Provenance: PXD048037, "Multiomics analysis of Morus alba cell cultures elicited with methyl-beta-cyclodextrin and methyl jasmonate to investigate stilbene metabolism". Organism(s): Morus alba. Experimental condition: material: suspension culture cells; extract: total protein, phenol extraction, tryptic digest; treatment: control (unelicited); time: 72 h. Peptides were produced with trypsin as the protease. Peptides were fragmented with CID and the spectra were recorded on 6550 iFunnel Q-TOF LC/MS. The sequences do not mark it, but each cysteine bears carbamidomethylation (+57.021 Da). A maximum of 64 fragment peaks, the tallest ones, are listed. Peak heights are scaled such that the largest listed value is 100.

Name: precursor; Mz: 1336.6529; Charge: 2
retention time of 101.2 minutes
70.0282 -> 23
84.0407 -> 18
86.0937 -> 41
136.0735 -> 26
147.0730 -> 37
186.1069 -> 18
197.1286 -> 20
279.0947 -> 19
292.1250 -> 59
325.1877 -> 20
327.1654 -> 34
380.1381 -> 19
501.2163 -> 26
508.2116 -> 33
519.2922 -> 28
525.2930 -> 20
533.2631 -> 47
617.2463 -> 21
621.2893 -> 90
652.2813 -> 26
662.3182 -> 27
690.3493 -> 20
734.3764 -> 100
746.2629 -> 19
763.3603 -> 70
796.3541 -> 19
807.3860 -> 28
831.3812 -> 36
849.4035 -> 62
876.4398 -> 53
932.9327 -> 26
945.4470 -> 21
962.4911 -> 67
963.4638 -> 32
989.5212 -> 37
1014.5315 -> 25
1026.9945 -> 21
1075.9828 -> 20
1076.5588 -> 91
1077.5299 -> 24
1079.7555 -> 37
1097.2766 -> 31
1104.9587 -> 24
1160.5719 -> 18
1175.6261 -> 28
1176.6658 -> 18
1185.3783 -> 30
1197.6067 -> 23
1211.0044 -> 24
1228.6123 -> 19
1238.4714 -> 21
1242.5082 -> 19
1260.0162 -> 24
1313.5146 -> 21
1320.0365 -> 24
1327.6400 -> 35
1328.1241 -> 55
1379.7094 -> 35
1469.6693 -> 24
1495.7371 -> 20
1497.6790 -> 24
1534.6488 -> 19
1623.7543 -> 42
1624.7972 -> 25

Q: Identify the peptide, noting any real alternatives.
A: {"TDYQLIDISEDGFVSLLTENGNTK": 0.99}

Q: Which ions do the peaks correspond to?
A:
734.3764: b6
1076.5588: y10
621.2893: b5
763.3603: y7
962.4911: b8
849.4035: b7
1328.1241: parent-NH3 2+
876.4398: y8
533.2631: y5
1623.7543: y15
86.0937: L/I immonium
989.5212: y9
831.3812: b7-H2O
1379.7094: y13
1327.6400: parent-H2O 2+
508.2116: b4
1175.6261: y11
662.3182: y6
136.0735: Y immonium
1497.6790: b13
945.4470: b8-NH3
690.3493: y13 2+
380.1381: b3
1228.6123: y22 2+

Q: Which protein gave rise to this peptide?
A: Eukaryotic translation initiation factor 5A (L484_009916, W9QBW6, Morus notabilis), residues 89 to 112; the same sequence is also encoded elsewhere (other genes: 1).

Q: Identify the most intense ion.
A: m/z 734.3764 is identified as b6, representing the first 6 residues (TDYQLI), charge 1+.